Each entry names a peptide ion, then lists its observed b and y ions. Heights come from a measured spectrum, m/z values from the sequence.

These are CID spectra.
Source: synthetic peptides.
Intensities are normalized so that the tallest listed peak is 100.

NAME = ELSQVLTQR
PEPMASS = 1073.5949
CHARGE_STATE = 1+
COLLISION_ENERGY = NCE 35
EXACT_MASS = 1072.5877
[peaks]
404.225 = 7 y3
458.225 = 6 b4
517.309 = 6 y4
557.293 = 13 b5
616.378 = 7 y5
670.377 = 5 b6
744.436 = 6 y6
771.425 = 3 b7
831.468 = 10 y7
899.483 = 2 b8
944.552 = 100 y8

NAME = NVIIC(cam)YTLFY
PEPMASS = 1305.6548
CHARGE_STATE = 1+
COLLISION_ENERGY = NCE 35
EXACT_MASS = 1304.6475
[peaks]
440.287 = 1 b4
600.317 = 1 b5
706.345 = 2 y5
763.381 = 5 b6
864.428 = 12 b7
866.375 = 7 y6
977.512 = 50 b8
979.459 = 5 y7
1124.581 = 100 b9

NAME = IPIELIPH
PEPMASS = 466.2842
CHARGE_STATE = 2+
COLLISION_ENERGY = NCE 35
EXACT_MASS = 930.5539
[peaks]
156.077 = 3 y1
211.144 = 8 b2
253.130 = 13 y2
324.228 = 2 b3
361.216 = 5 y6(2+)
366.214 = 3 y3
409.742 = 100 y7(2+)
453.271 = 5 b4
479.298 = 4 y4
566.355 = 8 b5
608.340 = 10 y5
679.439 = 6 b6
721.424 = 15 y6
776.492 = 2 b7
818.477 = 5 y7

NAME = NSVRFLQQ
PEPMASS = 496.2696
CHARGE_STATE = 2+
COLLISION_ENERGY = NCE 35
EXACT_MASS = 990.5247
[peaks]
147.076 = 19 y1
202.082 = 12 b2
275.135 = 24 y2
301.151 = 22 b3
359.206 = 3 b6(2+)
388.219 = 6 y3
395.732 = 4 y6(2+)
423.235 = 16 b7(2+)
439.248 = 15 y7(2+)
457.252 = 18 b4
535.287 = 14 y4
604.320 = 8 b5
691.389 = 49 y5
717.404 = 67 b6
790.457 = 25 y6
845.463 = 100 b7
877.489 = 1 y7

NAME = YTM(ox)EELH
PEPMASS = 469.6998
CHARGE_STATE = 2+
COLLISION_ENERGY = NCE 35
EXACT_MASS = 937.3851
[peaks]
156.077 = 10 y1
265.118 = 30 b2
269.161 = 17 y2
337.644 = 11 y5(2+)
388.168 = 23 y6(2+)
398.203 = 6 y3
412.154 = 7 b3
527.246 = 25 y4
541.196 = 4 b4
670.239 = 10 b5
674.281 = 100 y5
775.329 = 20 y6
783.323 = 5 b6

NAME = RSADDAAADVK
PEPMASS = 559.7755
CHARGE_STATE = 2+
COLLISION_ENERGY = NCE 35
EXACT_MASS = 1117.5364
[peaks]
246.181 = 33 y2
344.156 = 3 b7(2+)
361.208 = 2 y3
379.675 = 3 b8(2+)
430.204 = 13 b4
432.245 = 3 y4
437.188 = 2 b9(2+)
481.725 = 3 y10(2+)
503.282 = 1 y5
545.231 = 19 b5
574.320 = 11 y6
616.269 = 4 b6
687.306 = 8 b7
689.346 = 12 y7
758.343 = 6 b8
873.370 = 100 b9
875.411 = 3 y9
962.443 = 2 y10
972.438 = 21 b10

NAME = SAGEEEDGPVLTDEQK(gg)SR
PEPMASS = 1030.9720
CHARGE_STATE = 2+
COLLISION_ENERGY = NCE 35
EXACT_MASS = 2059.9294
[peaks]
345.140 = 2 b4
474.183 = 2 b5
504.289 = 11 y3
603.226 = 8 b6
632.347 = 19 y4
672.349 = 6 y11(2+)
718.253 = 30 b7
729.863 = 3 y12(2+)
761.390 = 36 y5
775.274 = 6 b8
794.384 = 8 y13(2+)
858.905 = 14 y14(2+)
872.327 = 2 b9
876.417 = 40 y6
923.427 = 4 y15(2+)
943.916 = 11 b17(2+)
951.937 = 31 y16(2+)
971.395 = 26 b10
977.465 = 100 y7
987.456 = 7 y17(2+)
1084.479 = 20 b11
1090.549 = 83 y8
1185.527 = 7 b12
1189.617 = 6 y9
1286.670 = 41 y10
1300.554 = 10 b13
1343.691 = 97 y11
1429.597 = 4 b14
1458.718 = 28 y12
1587.761 = 9 y13
1716.803 = 2 y14
1799.793 = 7 b16
1886.825 = 2 b17

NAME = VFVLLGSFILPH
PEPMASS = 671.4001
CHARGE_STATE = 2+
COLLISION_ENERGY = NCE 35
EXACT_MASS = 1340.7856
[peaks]
247.144 = 8 b2
253.130 = 22 y2
346.213 = 14 b3
366.214 = 55 y3
459.297 = 17 b4
479.298 = 15 y4
548.332 = 5 y10(2+)
572.381 = 46 b5
626.366 = 25 y5
629.402 = 14 b6
713.398 = 15 y6
716.434 = 6 b7
770.420 = 78 y7
863.503 = 15 b8
883.504 = 20 y8
976.587 = 100 b9
996.588 = 12 y9
1089.671 = 35 b10
1095.656 = 5 y10
1186.723 = 3 b11

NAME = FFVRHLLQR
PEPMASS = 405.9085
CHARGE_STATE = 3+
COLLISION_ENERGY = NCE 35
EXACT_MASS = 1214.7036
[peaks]
175.119 = 5 y1
265.176 = 5 y4(2+)
275.660 = 2 b4(2+)
295.144 = 8 b2
303.178 = 12 y2
333.706 = 3 y5(2+)
344.190 = 12 b5(2+)
394.213 = 12 b3
400.732 = 27 b6(2+)
411.756 = 3 y6(2+)
416.262 = 24 y3
457.274 = 8 b7(2+)
461.291 = 100 y7(2+)
521.303 = 4 b8(2+)
529.346 = 11 y4
534.825 = 51 y8(2+)
550.314 = 5 b4
666.405 = 3 y5
687.373 = 9 b5

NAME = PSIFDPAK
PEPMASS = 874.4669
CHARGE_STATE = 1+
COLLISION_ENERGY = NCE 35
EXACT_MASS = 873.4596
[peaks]
298.176 = 4 b3
315.203 = 51 y3
430.230 = 9 y4
445.245 = 7 b4
560.271 = 100 b5
577.298 = 15 y5
657.324 = 3 b6
690.382 = 10 y6
728.361 = 19 b7
777.414 = 6 y7

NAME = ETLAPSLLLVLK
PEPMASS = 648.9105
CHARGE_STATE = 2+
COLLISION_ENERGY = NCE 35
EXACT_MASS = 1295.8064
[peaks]
231.098 = 1 b2
260.197 = 2 y2
344.182 = 3 b3
359.265 = 1 y3
415.219 = 8 b4
441.805 = 16 y8(2+)
472.349 = 3 y4
477.323 = 3 y9(2+)
533.865 = 1 y10(2+)
585.433 = 3 y5
785.549 = 2 y7
882.602 = 100 y8
953.639 = 8 y9
1066.723 = 6 y10

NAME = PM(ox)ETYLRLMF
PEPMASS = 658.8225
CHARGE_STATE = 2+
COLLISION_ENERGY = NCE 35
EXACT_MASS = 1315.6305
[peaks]
245.095 = 19 b2
297.127 = 8 y2
340.202 = 2 y5(2+)
374.138 = 23 b3
410.211 = 6 y3
421.733 = 4 y6(2+)
454.221 = 38 b7(2+)
472.257 = 4 y7(2+)
475.186 = 13 b4
510.763 = 58 b8(2+)
536.778 = 6 y8(2+)
566.312 = 34 y4
576.283 = 100 b9(2+)
610.296 = 13 y9(2+)
638.249 = 11 b5
679.396 = 28 y5
751.333 = 9 b6
842.459 = 38 y6
907.434 = 23 b7
943.507 = 43 y7
1020.518 = 19 b8
1072.550 = 74 y8
1151.559 = 6 b9
1219.585 = 8 y9

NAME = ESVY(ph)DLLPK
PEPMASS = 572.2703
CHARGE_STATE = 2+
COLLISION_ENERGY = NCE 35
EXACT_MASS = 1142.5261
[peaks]
217.082 = 1 b2
244.166 = 100 y2
357.250 = 31 y3
464.233 = 62 y7(2+)
470.334 = 9 y4
507.749 = 3 y8(2+)
585.361 = 12 y5
674.207 = 3 b5
787.291 = 2 b6
828.390 = 45 y6
900.375 = 8 b7
927.459 = 8 y7

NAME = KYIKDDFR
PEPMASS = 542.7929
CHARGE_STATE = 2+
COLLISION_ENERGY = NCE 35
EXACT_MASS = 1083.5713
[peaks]
175.119 = 2 y1
292.166 = 4 b2
322.187 = 100 y2
397.214 = 1 y6(2+)
405.250 = 4 b3
437.214 = 8 y3
478.745 = 17 y7(2+)
533.345 = 63 b4
552.241 = 5 y4
648.372 = 2 b5
680.336 = 7 y5
763.398 = 77 b6
793.420 = 14 y6
956.484 = 16 y7